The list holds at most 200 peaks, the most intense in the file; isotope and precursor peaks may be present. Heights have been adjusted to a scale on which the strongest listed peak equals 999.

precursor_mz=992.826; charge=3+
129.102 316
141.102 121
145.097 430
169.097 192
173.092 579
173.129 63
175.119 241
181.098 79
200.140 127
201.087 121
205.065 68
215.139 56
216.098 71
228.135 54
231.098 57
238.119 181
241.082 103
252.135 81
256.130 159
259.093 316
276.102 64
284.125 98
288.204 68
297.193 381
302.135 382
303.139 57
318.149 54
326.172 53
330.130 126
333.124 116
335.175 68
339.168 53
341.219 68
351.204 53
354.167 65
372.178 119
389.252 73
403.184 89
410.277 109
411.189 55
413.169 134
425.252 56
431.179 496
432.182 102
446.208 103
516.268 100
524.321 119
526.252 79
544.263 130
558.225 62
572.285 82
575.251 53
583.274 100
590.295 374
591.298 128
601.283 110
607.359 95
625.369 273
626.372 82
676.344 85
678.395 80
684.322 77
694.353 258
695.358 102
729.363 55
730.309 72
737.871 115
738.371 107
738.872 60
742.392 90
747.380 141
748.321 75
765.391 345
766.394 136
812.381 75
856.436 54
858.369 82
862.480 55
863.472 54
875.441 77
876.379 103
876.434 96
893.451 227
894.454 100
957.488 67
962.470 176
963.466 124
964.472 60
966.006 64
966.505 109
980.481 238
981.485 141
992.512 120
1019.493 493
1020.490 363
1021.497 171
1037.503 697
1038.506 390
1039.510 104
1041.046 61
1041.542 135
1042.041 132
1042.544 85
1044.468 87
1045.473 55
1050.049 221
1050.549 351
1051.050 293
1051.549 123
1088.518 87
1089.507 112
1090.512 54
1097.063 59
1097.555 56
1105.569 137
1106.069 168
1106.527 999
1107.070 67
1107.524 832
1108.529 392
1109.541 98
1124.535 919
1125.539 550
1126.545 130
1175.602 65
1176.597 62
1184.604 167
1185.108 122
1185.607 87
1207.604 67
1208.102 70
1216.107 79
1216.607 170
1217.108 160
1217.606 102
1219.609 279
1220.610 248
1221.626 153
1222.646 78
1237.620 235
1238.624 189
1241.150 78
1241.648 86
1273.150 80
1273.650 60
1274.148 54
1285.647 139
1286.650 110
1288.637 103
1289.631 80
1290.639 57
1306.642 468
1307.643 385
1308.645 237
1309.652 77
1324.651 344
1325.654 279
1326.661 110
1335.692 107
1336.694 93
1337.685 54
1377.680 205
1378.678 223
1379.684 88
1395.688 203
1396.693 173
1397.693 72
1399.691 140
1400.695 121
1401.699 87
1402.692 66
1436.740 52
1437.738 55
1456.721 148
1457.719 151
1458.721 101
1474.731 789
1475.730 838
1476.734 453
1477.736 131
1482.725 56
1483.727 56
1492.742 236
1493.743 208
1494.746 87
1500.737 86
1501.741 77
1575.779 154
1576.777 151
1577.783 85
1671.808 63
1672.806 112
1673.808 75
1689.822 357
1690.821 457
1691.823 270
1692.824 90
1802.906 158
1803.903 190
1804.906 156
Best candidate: TAEELGM[+15.9949]QPAKINTPASLSGSQASW[+15.9949]TLR
Reliability: 99%
Mods: oxidation on M7 and oxidation on W25 | Molecular formula: C126H206N36O45S | Calculated monoisotopic mass: 2975.4659 Da | Explained intensity: 23% | Bond coverage: 14 of 27
Annotation: 145.097 a2; 173.092 b2; 175.119 y1; 238.119 int. PAS-H2O; 256.130 int. PAS; 284.125 b3-H2O; 288.204 y2; 297.193 int. PAK; 302.135 b3; 303.139 b3 isotope; 318.149 int. LGM[+15.9949]; 330.130 int. AEE; 333.124 int. GM[+15.9949]Q; 354.167 int. EEL-H2O; 372.178 int. EEL; 389.252 y3; 403.184 a4; 410.277 int. PAKI; 413.169 b4-H2O; 425.252 int. QPAK; 431.179 b4; 432.182 b4 isotope; 446.208 int. LGM[+15.9949]Q; 516.268 a5; 524.321 int. PAKIN; 526.252 b5-H2O; 544.263 b5; 583.274 b6-H2O; 601.283 b6; 625.369 int. PAKINT; 626.372 int. PAKINT isotope; 684.322 b7-CH4SO; 730.309 b7-H2O; 748.321 b7; 812.381 b8-CH4SO; 858.369 b8-H2O; 876.379 b8; 980.481 b10-CH4SO; 981.485 b10-CH4SO isotope; 1044.468 b10; 1045.473 b10 isotope; 1285.647 b12; 1286.650 b12 isotope; 1335.692 b13-CH4SO; 1336.694 b13-CH4SO isotope; 1337.685 b13-CH4SO 2nd isotope; 1399.691 b13; 1400.695 b13 isotope; 1401.699 b13 2nd isotope; 1402.692 b13 3rd isotope; 1436.740 b14-CH4SO; 1437.738 b14-CH4SO isotope; 1482.725 b14-H2O; 1483.727 b14-H2O isotope; 1500.737 b14; 1501.741 b14 isotope

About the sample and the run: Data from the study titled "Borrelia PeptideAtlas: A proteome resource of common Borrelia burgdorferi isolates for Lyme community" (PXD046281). The sample under study is from Borreliella burgdorferi. The sample: run type: fraction series; strain: B31-5A4; extract: total proteome, high pH reversed-phase fractionation; fraction: fraction 8.